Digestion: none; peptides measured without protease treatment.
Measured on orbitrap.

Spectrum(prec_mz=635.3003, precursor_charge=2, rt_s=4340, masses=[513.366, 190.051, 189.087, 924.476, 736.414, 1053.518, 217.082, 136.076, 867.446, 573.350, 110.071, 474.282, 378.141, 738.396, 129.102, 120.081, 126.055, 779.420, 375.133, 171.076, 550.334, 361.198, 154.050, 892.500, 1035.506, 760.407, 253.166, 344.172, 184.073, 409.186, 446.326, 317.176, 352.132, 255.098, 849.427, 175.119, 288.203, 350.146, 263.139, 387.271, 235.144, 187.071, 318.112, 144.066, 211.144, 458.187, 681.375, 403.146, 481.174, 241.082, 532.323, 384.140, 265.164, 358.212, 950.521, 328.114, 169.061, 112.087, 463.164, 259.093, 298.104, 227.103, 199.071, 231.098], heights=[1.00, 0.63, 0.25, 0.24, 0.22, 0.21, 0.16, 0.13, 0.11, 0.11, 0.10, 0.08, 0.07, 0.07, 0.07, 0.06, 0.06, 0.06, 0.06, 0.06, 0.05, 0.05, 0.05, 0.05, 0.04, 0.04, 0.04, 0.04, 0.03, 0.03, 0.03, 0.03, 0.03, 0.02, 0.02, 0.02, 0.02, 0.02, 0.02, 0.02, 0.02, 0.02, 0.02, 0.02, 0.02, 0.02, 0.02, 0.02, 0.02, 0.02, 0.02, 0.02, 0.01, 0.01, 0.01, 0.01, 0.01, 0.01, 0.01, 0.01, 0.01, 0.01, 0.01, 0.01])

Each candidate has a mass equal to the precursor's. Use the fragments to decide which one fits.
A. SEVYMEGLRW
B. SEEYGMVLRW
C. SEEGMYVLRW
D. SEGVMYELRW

SEEGMYVLRW, option C. Count of matched b and y ions: 4 for A, 6 for B, 9 for C and 4 for D.

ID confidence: 99%
Fragment annotation:
189.087	a_2
924.476	y_7
736.414	y_5
1053.518	y_8
217.082	b_2
136.076	imm(Y)
867.446	y_6
573.350	y_4
474.282	y_3
361.198	y_2
1035.506	y_8-H2O
344.172	y_2-NH3
352.132	int GMY
318.112	int EGM
403.146	b_4
481.174	int EGMY
532.323	int YVLR
328.114	b_3-H2O
112.087	imm(R-NH3)
199.071	b_2-H2O